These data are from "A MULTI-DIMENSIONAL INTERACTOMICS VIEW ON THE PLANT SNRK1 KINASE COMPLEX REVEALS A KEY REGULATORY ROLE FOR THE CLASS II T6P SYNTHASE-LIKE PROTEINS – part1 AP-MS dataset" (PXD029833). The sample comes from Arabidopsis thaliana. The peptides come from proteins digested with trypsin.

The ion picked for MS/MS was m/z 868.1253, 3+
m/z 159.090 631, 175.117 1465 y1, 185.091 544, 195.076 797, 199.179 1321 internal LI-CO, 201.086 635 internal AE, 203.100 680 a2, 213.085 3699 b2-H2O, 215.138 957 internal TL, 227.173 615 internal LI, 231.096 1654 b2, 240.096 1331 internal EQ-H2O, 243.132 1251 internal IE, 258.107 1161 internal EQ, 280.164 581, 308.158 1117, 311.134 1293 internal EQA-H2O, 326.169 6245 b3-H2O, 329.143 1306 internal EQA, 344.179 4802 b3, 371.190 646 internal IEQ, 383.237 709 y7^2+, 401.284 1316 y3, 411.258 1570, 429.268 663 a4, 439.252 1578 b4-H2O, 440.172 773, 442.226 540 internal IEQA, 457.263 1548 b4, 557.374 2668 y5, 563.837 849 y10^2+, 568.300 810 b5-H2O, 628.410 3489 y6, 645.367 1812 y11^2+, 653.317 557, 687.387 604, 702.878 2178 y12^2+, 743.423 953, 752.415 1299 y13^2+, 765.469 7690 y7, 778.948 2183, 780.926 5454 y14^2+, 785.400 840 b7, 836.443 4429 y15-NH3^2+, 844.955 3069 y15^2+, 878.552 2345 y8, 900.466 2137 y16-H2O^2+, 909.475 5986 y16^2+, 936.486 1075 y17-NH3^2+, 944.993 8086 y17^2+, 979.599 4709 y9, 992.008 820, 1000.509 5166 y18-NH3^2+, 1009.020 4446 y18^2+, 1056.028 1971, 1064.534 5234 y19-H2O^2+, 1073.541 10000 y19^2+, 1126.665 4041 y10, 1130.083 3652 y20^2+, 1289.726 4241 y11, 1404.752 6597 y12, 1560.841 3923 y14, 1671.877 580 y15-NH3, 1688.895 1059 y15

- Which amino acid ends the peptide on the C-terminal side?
  Arginine, written R.

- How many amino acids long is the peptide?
  Peptide length = 23 residues.

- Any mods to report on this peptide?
  Modifications to report: none.

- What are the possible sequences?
  ETLIEQAEQGVDYFTIHAGVLLR
Est. probability: 0.99

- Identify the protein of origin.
  Phosphomethylpyrimidine synthase, chloroplastic (THIC, O82392), residues 306 to 328 (not unique: other genes encoding it, 3).